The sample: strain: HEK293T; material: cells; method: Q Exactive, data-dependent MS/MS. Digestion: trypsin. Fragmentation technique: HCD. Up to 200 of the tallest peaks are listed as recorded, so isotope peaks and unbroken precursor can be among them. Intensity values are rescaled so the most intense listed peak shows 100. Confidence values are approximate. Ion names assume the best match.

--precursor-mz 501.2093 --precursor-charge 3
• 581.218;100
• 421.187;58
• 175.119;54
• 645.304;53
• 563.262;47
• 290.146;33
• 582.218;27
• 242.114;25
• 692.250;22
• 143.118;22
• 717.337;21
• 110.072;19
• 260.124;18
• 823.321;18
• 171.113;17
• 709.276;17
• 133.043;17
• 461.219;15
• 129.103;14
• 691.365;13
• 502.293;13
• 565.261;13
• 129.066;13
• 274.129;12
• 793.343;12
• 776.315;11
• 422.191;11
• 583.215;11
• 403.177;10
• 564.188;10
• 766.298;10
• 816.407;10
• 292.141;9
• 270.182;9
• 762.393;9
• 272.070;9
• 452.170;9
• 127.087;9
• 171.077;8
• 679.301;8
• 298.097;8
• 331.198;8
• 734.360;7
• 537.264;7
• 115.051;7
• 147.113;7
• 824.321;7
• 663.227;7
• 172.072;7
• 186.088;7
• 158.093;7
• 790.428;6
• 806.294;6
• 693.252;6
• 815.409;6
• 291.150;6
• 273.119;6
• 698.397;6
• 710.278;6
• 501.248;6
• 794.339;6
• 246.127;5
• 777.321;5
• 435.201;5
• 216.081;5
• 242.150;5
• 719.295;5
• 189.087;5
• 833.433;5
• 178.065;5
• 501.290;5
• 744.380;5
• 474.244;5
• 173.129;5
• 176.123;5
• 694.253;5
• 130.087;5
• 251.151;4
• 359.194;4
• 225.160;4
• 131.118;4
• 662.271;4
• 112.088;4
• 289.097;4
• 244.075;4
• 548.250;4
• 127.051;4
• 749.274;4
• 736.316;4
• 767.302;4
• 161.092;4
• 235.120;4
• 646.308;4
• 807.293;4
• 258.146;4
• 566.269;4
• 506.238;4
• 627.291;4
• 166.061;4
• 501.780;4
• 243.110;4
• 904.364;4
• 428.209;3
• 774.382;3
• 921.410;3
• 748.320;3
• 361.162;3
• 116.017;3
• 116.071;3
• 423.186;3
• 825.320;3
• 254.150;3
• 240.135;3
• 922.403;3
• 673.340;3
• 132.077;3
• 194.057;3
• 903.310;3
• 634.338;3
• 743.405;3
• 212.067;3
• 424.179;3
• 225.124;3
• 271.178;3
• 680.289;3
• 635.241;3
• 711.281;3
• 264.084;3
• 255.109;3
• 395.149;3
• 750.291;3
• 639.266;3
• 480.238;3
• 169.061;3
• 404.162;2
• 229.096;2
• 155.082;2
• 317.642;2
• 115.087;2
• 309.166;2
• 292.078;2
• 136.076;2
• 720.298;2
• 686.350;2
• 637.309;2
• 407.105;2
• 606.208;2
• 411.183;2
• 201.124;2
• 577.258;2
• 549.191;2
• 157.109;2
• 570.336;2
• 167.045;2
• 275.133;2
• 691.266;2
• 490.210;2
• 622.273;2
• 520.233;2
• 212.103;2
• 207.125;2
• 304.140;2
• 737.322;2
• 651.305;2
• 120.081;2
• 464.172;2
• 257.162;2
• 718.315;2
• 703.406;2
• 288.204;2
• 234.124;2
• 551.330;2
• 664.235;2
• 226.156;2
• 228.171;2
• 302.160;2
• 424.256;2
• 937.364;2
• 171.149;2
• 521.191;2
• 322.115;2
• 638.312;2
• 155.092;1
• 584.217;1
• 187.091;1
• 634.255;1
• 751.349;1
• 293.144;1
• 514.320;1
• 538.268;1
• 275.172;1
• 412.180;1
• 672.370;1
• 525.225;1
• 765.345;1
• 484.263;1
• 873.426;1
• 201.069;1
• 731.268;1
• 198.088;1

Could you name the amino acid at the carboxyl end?
Arginine, written R.

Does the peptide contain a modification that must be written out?
Yes, report carbamidomethylation on C4 and carbamidomethylation on C10.

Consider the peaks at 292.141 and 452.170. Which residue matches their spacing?
The two peaks differ by 160.029; this matches cysteine (C) with carbamidomethylation, residue mass 160.031.

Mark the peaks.
y1+ = 175.119 | y2+ = 290.146 | y3+ = 421.187 | y4+ = 581.218 | y5+ = 709.276 | y6+ = 766.298 | y7+ = 823.321 | y8+ = 937.364 | b2+ = 155.082 | b3+ = 292.141 | b4+ = 452.170 | b5+ = 565.261 | b6+ = 679.301 | b7+ = 736.316 | b8+ = 793.343 | b9+ = 921.410 | y1-H2O+ = 157.109 | y1-NH3+ = 158.093 | y2-NH3+ = 273.119 | y3-H2O+ = 403.177 | y3-NH3+ = 404.162 | y4-NH3+ = 564.188 | y5-H2O+ = 691.266 | y5-NH3+ = 692.250 | y6-NH3+ = 749.274 | y7-NH3+ = 806.294 | b3-H2O+ = 274.129 | b6-NH3+ = 662.271 | b7-H2O+ = 718.315 | b7-NH3+ = 719.295 | b8-NH3+ = 776.315 | a2+ = 127.087 | a4+ = 424.179 | a5+ = 537.264 | a6+ = 651.305 | a8+ = 765.345 | GG internal = 115.051 | NG internal = 172.072 | GQ internal = 186.088 | PH-CO internal = 207.125 | NGG internal = 229.096 | PH internal = 235.120 | GGQ internal = 243.110 | C[Carbamidomethyl]M-CO internal = 264.084 | QC[Carbamidomethyl] internal = 289.097 | C[Carbamidomethyl]M internal = 292.078 | HC[Carbamidomethyl] internal = 298.097 | PHC[Carbamidomethyl] internal = 395.149 | C[Carbamidomethyl]MD internal = 407.105 | HC[Carbamidomethyl]L internal = 411.183 | HC[Carbamidomethyl]LN internal = 525.225 | imm(H) = 110.072 | imm(R-NH3) = 112.088 | imm(C(cam)) = 133.043 | y1+ isotope = 176.123 | GQ internal isotope = 187.091 | b3-H2O+ isotope = 275.133 | y2+ isotope = 291.150 | b3+ isotope = 293.144 | y3+ isotope = 422.191 | a5+ isotope = 538.268 | b5+ isotope = 566.269 | y4+ isotope = 582.218 | y5-NH3+ isotope = 693.252 | y5-NH3+ 2nd isotope = 694.253 | y5+ isotope = 710.278 | y5+ 2nd isotope = 711.281 | b7-NH3+ isotope = 720.298 | b7+ isotope = 737.322 | y6+ isotope = 767.302 | b8-NH3+ isotope = 777.321 | b8+ isotope = 794.339 | y7-NH3+ isotope = 807.293 | y7+ isotope = 824.321 | y7+ 2nd isotope = 825.320

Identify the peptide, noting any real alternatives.
1. GPHC[Carbamidomethyl]LNGGQC[Carbamidomethyl]MDR, confident, 99%

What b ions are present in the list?
b2, b3, b4, b5, b6, b7, b8 and b9.

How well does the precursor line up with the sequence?
Referenced to the computed m/z of 501.2080, the error is +2.7 ppm.

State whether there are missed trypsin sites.
None.